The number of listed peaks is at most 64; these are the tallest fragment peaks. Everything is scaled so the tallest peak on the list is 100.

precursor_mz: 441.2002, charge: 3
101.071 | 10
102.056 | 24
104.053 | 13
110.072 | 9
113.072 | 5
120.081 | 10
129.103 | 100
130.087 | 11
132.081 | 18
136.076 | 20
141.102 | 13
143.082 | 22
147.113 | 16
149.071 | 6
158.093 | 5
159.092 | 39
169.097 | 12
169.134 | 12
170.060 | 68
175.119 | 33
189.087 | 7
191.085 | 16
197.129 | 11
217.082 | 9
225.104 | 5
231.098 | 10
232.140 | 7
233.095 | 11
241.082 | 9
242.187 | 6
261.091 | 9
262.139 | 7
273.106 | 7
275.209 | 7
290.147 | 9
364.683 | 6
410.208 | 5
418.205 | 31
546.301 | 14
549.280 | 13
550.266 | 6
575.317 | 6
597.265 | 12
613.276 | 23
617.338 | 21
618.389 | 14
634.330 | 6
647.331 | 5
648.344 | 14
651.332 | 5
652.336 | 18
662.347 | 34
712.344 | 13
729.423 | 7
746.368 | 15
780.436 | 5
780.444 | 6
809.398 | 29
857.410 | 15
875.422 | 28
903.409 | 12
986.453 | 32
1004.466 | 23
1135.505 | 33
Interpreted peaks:
175.119 y1 +R
290.147 y2 +D
418.205 y3 +Q
546.301 y4 +K
617.338 y5 +A
875.422 y7 +EE
1004.466 y8 +E
1135.505 y9 +M
158.093 y1-NH3
857.410 y7-H2O
986.453 y8-H2O
101.071 imm. Q
102.056 imm. E
104.053 imm. M
159.092 imm. W
Putative peptide: WMEEEAKQDR
Confidence in the match: 99%
PTMs: none
Precursor mass error: +1.5 ppm
Bonds covered: 8 of 9
From protein: Heat shock protein, mitochondrial, putative (Tb11.02.0250, Q386P5)
Residues the ladder does not order: none

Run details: The specimen is from Trypanosoma brucei. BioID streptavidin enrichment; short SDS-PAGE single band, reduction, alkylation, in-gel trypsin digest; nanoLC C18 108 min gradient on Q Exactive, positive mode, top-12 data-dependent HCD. Experimental condition: material: cells; time: bloodstream form. Digest: trypsin. Data were collected on Q Exactive. Charge deconvolution was applied to those fragments whose charge was readable.